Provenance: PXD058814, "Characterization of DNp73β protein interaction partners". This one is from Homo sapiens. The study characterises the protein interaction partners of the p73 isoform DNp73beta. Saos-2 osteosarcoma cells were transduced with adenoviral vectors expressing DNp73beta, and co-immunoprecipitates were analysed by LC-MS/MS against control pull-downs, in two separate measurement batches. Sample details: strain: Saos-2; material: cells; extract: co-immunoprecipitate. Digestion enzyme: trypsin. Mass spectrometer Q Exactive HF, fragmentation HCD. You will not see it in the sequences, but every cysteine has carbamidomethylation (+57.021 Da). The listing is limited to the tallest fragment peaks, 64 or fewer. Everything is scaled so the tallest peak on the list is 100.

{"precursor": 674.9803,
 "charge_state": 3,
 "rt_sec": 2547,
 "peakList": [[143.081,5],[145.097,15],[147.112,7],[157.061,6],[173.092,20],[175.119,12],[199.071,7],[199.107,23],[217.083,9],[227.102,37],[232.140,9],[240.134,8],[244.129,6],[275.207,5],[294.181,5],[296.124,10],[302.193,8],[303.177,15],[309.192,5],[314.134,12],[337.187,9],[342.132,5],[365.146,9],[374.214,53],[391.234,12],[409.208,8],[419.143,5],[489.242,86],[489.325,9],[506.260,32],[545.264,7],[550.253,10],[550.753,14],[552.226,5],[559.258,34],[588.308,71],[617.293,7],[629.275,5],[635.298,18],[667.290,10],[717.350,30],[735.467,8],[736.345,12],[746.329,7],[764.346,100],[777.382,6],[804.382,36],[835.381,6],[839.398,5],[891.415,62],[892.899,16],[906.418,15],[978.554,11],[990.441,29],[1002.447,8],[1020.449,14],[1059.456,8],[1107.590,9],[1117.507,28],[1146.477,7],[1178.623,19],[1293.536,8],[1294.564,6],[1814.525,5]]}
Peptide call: AAPPPVDEEPESSEVDAAGR (prob. 99%)
Modifications: none
Formula: C84H131N23O35
Monoisotopic mass: 2021.9178 Da
Share of listed intensity explained: 66%
Backbone bonds with an ion: 15 of 19
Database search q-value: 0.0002
Source protein: Cytospin-B (SPECC1, Q5M775)
Position in protein: 781-800
Precursor neutral mass: 2021.919 Da
Stretches of unproven order: P5-E8
Explained peaks: [(489.24, "y5"), (588.31, "y6"), (891.42, "y9"), (374.21, "y4"), (227.10, "EP internal"), (804.38, "y8"), (559.26, "y11^2+"), (506.26, "PPPVD internal"), (717.35, "y7"), (1117.51, "y11"), (199.11, "EP-CO internal"), (635.30, "PPPVDE internal"), (303.18, "y3"), (906.42, "b9"), (1020.45, "y10"), (550.75, "y11-H2O^2+ isotope"), (391.23, "PPPV internal"), (314.13, "PES internal"), (175.12, "y1"), (550.25, "y11-H2O^2+"), (296.12, "PES-H2O internal"), (667.29, "PPVDEE internal"), (217.08, "ES internal"), (337.19, "b4"), (232.14, "y2"), (1002.45, "y10-H2O"), (240.13, "b3"), (409.21, "PPVD internal"), (199.07, "ES-H2O internal"), (777.38, "b8"), (629.28, "PESSEV internal"), (143.08, "b2"), (309.19, "a4"), (294.18, "PPV internal")]